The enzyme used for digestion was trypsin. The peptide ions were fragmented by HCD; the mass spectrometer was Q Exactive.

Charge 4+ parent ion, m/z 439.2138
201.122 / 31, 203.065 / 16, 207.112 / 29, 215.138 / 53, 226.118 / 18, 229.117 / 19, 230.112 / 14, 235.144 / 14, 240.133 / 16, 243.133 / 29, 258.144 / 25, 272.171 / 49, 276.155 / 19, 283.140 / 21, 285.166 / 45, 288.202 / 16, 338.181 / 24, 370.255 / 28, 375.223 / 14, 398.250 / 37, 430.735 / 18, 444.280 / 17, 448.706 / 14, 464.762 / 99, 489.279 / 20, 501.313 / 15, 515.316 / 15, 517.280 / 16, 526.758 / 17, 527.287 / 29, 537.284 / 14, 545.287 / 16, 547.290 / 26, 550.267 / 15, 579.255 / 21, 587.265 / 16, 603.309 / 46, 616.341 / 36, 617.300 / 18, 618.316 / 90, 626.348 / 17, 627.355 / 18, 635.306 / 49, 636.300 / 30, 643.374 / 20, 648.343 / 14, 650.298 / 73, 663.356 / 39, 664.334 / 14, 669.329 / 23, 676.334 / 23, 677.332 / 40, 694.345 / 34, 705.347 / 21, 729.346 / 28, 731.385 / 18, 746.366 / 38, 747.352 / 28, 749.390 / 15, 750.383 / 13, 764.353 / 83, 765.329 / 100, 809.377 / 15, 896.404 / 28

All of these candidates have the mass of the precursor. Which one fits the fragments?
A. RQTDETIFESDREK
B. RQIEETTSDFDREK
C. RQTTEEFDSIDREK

Answer: B

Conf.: 99%
Fragment ions: y2-18 = 258.144; y2 = 276.155; b2 = 285.166; a3 = 370.255; b3 = 398.250; y7^2+ = 448.706; b4 = 527.287; y4 = 547.290; y5-18 = 676.334; y5-17 = 677.332; y5 = 694.345; y6 = 809.377; y7 = 896.404